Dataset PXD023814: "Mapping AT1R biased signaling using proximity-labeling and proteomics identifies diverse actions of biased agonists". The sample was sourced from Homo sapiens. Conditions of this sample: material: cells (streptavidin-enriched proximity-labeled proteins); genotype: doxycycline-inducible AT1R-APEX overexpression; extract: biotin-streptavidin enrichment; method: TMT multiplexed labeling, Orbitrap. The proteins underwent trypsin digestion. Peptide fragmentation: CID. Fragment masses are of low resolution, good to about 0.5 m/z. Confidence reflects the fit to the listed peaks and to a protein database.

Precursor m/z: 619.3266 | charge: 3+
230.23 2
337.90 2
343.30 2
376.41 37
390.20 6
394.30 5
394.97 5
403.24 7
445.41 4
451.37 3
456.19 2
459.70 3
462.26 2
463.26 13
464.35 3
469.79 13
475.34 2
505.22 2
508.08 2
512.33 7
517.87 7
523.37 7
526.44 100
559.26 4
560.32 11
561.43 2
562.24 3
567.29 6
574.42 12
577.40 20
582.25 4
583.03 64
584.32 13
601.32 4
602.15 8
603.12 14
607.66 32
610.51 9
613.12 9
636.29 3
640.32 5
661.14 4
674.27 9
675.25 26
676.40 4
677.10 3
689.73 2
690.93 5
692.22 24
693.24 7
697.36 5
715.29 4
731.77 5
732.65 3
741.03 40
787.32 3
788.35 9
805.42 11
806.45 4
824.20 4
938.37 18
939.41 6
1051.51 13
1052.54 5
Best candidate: (+229.16)-C(+57.02)PSSYNILDNSK(+229.16)
Probability correct: 99%
Elemental formula: C74[13C]8H132N18[15N]2O26S | Monoisotopic mass: 1854.9551 Da | Error: +1.5 ppm | Explained intensity: 67% | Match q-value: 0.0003 | Source protein: 7-methylguanosine phosphate-specific 5'-nucleotidase (NT5C3B, Q969T7) | Residues: 56-67 | Taxon: Homo sapiens | Residues the ladder does not order: P2-N6
Fragment ions: 376.41 [y1+], 390.20 [b1+], 463.26 [y2+], 464.35 [y2+ M+1], 469.79 [b6++], 526.44 [b7++], 560.32 [y3-NH3+], 561.43 [y3-NH3+ M+1], 577.40 [y3+], 583.03 [b8++], 640.32 [b9++], 674.27 [y4-H2O+], 675.25 [y4-NH3+], 676.40 [y4-NH3+ M+1], 692.22 [y4+], 693.24 [y4+ M+1], 697.36 [b10++], 741.03 [b11++], 788.35 [y5-NH3+], 805.42 [y5+], 806.45 [y5+ M+1], 938.37 [b6+], 939.41 [b6+ M+1], 1051.51 [b7+], 1052.54 [b7+ M+1]